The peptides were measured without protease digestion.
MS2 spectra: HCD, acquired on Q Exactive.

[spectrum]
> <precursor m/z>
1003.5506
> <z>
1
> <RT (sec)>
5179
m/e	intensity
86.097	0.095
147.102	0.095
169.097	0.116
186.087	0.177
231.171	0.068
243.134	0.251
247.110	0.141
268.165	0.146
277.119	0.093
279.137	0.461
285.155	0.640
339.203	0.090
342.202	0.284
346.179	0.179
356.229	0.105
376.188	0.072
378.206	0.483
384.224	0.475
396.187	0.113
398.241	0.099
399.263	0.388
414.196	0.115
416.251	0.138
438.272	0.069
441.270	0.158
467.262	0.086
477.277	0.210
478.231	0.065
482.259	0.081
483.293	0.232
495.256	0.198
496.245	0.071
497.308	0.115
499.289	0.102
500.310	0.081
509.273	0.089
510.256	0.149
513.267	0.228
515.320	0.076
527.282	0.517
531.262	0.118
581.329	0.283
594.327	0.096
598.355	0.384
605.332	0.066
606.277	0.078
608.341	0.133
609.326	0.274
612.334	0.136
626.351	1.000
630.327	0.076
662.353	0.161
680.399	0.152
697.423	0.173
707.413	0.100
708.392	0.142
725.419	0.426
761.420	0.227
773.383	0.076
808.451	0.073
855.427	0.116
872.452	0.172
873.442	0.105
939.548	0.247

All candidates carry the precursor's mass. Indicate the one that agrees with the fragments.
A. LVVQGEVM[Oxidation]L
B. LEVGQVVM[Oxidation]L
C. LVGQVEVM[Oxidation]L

B fits best.

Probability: 99%
Ion assignments: 86.097 is immonium L/I, 186.087 is internal GQ, 243.134 is b2, 247.110 is internal VM[Oxidation], 279.137 is y2, 285.155 is internal VGQ, 342.202 is b3, 346.179 is internal VVM[Oxidation], 378.206 is y3, 384.224 is internal VGQV, 414.196 is internal EVGQ, 477.277 is y4, 499.289 is a5, 509.273 is b5-18, 510.256 is b5-17, 527.282 is b5, 598.355 is a6, 605.332 is y5, 608.341 is b6-18, 609.326 is b6-17, 626.351 is b6, 662.353 is y6, 697.423 is a7, 707.413 is b7-18, 708.392 is b7-17, 725.419 is b7, 761.420 is y7, 808.451 is b8-64, 855.427 is b8-17, 872.452 is b8, 873.442 is y8-17, 939.548 is prec-64
Further peaks fit a co-eluting peptide: FEVETPAVL/1 at m/z 1004.53, with 231.171 is y2, 277.119 is b2, 376.188 is b3, 399.263 is y4, 500.310 is y5, 606.277 is b5